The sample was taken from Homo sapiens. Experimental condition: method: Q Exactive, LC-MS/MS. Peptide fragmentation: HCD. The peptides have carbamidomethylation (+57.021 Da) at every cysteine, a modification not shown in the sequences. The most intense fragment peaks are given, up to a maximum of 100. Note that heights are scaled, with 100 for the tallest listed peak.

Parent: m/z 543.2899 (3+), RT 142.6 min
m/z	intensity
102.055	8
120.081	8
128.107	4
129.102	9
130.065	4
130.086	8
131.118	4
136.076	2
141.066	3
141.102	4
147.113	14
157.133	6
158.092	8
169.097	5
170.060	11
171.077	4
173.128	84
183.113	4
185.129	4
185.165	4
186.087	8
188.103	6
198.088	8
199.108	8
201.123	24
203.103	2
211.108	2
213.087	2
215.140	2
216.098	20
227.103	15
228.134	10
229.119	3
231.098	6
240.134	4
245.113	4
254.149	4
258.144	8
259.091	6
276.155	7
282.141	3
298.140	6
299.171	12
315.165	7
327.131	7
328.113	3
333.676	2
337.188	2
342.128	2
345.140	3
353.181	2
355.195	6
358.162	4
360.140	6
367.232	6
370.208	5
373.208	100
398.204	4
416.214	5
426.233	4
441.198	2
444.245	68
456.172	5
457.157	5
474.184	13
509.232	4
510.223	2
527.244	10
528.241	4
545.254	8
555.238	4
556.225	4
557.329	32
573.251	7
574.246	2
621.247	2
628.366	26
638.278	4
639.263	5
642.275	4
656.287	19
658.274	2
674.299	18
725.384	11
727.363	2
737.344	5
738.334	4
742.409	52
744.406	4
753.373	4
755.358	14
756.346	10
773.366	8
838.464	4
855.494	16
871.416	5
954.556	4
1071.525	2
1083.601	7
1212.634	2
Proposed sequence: SINTEEVINAIAPEK
Conf.: 0.99
Modifications: none
Theoretical neutral mass: 1626.8465 Da
Precursor error: +0.9 ppm
Bonds covered: 13 of 14
From protein: C-1-tetrahydrofolate synthase, cytoplasmic (MTHFD1, P11586)
Precursor neutral mass: 1626.848 Da
Marked peaks:
mz,ion
102.055,imm. E
129.102,y1-H2O
130.086,y1-NH3
141.102,int(AP-CO)
147.113,y1
157.133,int(AI-CO)
158.092,int(NA-CO)
169.097,int(AP)
173.128,a2
183.113,b2-H2O
185.129,int(AI)
186.087,int(NA)
188.103,int(NT-CO)
198.088,int(NT-H2O)
199.108,int(PE-CO)
201.123,b2
203.103,int(TE-CO)
211.108,int(EV-H2O)
213.087,int(TE-H2O)
216.098,int(NT)
227.103,int(PE)
228.134,int(IN)
229.119,int(EV)
231.098,int(TE)
258.144,y2-H2O
259.091,int(EE)
276.155,y2
298.140,b3-NH3
299.171,int(INA)
315.165,b3
327.131,int(NTE-H2O)
342.128,int(TEE-H2O)
345.140,int(NTE)
355.195,y3-H2O
358.162,int(EEV)
360.140,int(TEE)
370.208,int(NAIA)
373.208,y3
398.204,b4-H2O
416.214,b4
426.233,y4-H2O
444.245,y4
474.184,int(NTEE)
527.244,b5-H2O
545.254,b5
557.329,y5
628.366,y6
656.287,b6-H2O
674.299,b6
725.384,y7-NH3
742.409,y7
755.358,b7-H2O
756.346,b7-NH3
773.366,b7
838.464,y8-NH3
855.494,y8
954.556,y9
1071.525,b10
1083.601,y10